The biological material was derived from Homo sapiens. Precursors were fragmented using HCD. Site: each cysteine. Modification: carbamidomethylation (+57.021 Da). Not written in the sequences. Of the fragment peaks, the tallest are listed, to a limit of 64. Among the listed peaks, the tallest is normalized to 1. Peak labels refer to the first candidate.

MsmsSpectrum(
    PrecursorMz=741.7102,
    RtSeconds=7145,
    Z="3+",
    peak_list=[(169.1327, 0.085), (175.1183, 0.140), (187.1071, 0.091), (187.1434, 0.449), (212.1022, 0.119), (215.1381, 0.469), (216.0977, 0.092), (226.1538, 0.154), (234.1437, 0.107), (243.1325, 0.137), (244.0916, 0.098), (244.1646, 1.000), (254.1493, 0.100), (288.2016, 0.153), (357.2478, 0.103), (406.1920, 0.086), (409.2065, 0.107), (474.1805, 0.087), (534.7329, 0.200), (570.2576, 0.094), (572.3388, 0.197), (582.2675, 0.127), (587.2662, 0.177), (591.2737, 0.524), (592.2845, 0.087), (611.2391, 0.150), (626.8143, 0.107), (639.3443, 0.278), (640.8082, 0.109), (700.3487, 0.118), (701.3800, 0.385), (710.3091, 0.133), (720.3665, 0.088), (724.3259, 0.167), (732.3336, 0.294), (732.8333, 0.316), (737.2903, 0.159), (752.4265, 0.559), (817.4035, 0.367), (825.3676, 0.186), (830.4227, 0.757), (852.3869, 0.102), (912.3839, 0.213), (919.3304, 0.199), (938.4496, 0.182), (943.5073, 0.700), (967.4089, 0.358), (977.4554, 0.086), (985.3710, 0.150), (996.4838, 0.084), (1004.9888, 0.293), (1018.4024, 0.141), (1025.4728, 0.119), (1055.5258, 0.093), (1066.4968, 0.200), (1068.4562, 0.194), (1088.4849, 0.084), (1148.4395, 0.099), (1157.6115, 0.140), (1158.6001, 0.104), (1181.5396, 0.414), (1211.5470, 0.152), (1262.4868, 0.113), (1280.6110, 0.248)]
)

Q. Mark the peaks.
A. 244.1646 -> y2 | 357.2478 -> y3 | 572.3388 -> y5 | 701.3800 -> y6 | 830.4227 -> y7 | 943.5073 -> y8 | 1157.6115 -> y10 | 1004.9888 -> y18²⁺ | 215.1381 -> b2 | 825.3676 -> b8 | 938.4496 -> b9 | 1181.5396 -> b11 | 591.2737 -> b11²⁺ | 1280.6110 -> b12 | 640.8082 -> b12²⁺ | 226.1538 -> y2-H2O | 996.4838 -> y18-NH3²⁺ | 254.1493 -> b3-H2O | 582.2675 -> b11-H2O²⁺ | 187.1434 -> a2 | 216.0977 -> TN internal | 243.1325 -> EL internal | 244.0916 -> QD internal | 474.1805 -> EETN internal

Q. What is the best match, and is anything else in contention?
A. LTGAESHELQDVLEETNIPK (confidence 99%)

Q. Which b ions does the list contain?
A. b2, b8, b9, b11 and b12.

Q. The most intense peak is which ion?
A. The peak at m/z 244.1646 comes from y2, that is, the last 2 residues (PK), charge 1+.

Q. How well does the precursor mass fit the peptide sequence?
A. The computed m/z is 741.7095; the error is therefore +1.0 ppm.

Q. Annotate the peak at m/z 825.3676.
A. m/z 825.3676 represents b8, namely the first 8 residues (LTGAESHE), charge 1+.